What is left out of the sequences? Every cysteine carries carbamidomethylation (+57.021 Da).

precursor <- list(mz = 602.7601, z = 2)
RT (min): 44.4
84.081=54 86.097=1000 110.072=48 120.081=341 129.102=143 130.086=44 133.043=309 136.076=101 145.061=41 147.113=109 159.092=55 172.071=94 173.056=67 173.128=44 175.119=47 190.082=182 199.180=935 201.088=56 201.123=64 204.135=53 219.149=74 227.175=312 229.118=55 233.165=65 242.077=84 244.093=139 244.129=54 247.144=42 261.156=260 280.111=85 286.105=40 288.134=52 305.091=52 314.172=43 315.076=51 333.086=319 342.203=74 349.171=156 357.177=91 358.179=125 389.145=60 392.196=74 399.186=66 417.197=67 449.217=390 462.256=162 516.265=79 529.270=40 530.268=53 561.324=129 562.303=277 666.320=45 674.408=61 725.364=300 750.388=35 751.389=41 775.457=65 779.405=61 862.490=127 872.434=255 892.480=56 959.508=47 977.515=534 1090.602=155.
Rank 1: DGCFYIGMGGK, probability 99%
PTMs: only the fixed ones | Formula: C52H77N13O16S2 | Theoretical neutral mass: 1203.5053 Da | Precursor error: +0.3 ppm | Explained intensity: 47% | Taxon: Psylliodes chrysocephalus | Neutral mass: 1203.506 Da
Fragment matches: imm(K-17) (84.081); imm(L/I) (86.097); imm(F) (120.081); y1-18 (129.102); y1-17 (130.086); imm(C(cam)) (133.043); imm(Y) (136.076); a2 (145.061); y1 (147.113); b2 (173.056); y2 (204.135); y3-17 (244.129); y3 (261.156); a3 (305.091); b3-18 (315.076); b3 (333.086); y4 (392.196); y5 (449.217); y6 (562.303); y7 (725.364); y8 (872.434)

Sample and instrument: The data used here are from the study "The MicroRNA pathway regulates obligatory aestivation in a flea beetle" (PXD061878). Sample: Psylliodes chrysocephalus. Recorded for this sample: material: whole body, adult females (pool of 4). Enzyme used for proteolysis: trypsin. Acquisition details: instrument Q Exactive, fragmentation HCD.